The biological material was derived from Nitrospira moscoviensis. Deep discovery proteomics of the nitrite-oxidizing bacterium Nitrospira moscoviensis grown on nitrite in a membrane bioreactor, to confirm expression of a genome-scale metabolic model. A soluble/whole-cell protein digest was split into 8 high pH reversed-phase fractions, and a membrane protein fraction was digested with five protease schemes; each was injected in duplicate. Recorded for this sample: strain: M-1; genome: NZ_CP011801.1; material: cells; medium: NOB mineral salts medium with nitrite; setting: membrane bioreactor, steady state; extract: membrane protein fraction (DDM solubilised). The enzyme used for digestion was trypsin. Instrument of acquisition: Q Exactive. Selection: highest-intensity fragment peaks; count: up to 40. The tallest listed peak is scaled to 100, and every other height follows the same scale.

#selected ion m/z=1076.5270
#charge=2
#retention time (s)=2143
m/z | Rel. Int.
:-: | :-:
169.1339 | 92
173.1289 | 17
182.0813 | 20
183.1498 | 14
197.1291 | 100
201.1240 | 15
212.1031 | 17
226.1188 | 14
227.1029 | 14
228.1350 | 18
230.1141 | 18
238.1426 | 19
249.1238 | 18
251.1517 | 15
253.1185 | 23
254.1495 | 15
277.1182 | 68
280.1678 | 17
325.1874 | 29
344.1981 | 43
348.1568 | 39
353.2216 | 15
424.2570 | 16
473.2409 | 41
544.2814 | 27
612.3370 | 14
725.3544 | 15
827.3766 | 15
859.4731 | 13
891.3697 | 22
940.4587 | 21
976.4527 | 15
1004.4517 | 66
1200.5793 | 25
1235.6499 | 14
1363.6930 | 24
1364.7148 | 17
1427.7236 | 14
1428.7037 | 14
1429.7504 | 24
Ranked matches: {"HLTGYGM[+15.9949]DLPVVQPVFEAY": "high"}
Calculated monoisotopic mass: 2151.0347 Da | Explained intensity: 24% | Cleavages seen: 7 of 18 | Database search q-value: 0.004 | Neutral mass: 2151.039 Da
Peaks accounted for: 182.08: y1 | 251.15: b2 | 253.12: y2 | 725.35: y6 | 827.38: b8-CH4SO | 891.37: b8 | 940.46: b9-CH4SO | 1004.45: b9 | 1200.58: b11 | 1235.65: b12-CH4SO | 1427.72: b13